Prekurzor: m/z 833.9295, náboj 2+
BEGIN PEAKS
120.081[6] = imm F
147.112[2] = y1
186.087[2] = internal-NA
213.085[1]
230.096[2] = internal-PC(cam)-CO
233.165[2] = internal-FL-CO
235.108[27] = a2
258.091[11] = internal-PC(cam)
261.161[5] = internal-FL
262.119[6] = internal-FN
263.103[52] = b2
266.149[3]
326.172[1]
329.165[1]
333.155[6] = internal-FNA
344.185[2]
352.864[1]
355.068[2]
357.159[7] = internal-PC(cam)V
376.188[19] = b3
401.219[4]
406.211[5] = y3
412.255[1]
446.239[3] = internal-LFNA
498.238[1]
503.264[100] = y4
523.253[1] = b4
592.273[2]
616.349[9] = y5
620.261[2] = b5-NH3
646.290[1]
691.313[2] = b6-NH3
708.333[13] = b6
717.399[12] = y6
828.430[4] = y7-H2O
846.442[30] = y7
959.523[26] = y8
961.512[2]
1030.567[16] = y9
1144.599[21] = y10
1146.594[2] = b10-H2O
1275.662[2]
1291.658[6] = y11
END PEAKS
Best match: DFLFNAIETLPC(cam)VK
Match confidence: 99%
Modifications: carbamidomethylation on C12; Formula: C77H119N17O22S; Intensity explained: 94%; Backbone bonds with an ion: 11 of 13; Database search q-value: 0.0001; Precursor neutral mass: 1665.844 Da

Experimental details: The study's record names Spodoptera frugiperda and Trichoplusia ni. Recorded for this sample: strain: High Five; material: cells; extract: tryptic peptides, high pH reversed-phase prefractionated; method: MaxQuant Andromeda peak list, HCD FTMS. enzyme=trypsin. Fragments with a clear isotope pattern were recalculated as singly charged ions.